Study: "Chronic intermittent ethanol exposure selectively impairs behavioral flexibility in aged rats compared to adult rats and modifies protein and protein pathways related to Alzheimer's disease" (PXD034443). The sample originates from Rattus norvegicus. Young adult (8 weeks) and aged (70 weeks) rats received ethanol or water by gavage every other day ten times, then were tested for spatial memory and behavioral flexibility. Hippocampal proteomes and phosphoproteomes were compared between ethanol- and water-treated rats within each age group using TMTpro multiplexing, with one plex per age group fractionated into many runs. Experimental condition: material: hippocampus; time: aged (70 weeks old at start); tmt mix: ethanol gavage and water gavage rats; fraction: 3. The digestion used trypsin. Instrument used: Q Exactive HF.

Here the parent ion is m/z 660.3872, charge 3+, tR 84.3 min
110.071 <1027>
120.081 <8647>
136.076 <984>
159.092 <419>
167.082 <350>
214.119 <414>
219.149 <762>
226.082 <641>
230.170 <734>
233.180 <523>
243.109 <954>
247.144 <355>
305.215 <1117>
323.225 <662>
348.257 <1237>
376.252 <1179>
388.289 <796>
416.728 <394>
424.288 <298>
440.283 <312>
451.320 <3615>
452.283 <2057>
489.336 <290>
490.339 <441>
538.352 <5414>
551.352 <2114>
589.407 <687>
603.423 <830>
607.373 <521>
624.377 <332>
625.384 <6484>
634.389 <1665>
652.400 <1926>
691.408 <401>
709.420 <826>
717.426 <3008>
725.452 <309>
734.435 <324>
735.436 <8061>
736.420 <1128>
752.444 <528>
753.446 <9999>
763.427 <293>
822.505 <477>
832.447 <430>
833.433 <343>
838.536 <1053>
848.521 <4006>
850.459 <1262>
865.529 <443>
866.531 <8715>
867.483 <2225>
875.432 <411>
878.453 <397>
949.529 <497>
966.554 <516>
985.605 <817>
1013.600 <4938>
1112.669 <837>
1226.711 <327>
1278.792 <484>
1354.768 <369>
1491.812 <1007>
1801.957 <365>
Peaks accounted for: 451.320 y1 +K(+304.21); 538.352 y2 +S; 625.384 y3 +S; 867.483 y5 +NQ; 966.554 y6 +V; 452.283 b1 +(+304.21)-F; 551.352 b2 +V; 652.400 b3 +T; 753.446 b4 +T; 866.531 b5 +L; 1013.600 b6 +F; 1112.669 b7 +V; 1226.711 b8 +N; 1354.768 b9 +Q; 607.373 y3-H2O; 736.420 y4-NH3; 850.459 y5-NH3; 949.529 y6-NH3; 634.389 b3-H2O; 735.436 b4-H2O; 848.521 b5-H2O; 424.288 a1; 725.452 a4; 838.536 a5; 985.605 a6; 214.119 int VN; 219.149 int FV-CO; 243.109 int NQ; 247.144 int FV; 120.081 immonium F; 305.215 whole tag
Peptide matches:
#1 (+304.21)-FVTTLFVNQSSK(+304.21) (high, 99%)
PTMs: a TMTpro tag on the N-terminus and a TMTpro tag on K12; Molecular formula: C79[13C]14H149N17[15N]4O25; Calculated mass: 1978.1385 Da; Precursor error: +0.7 ppm; Share of listed intensity explained: 79%; Bonds covered: 11 of 11; Source protein: S-adenosylmethionine decarboxylase proenzyme (Amd1, P17708); Neutral mass: 1978.140 Da; Residues whose order the peaks leave open: none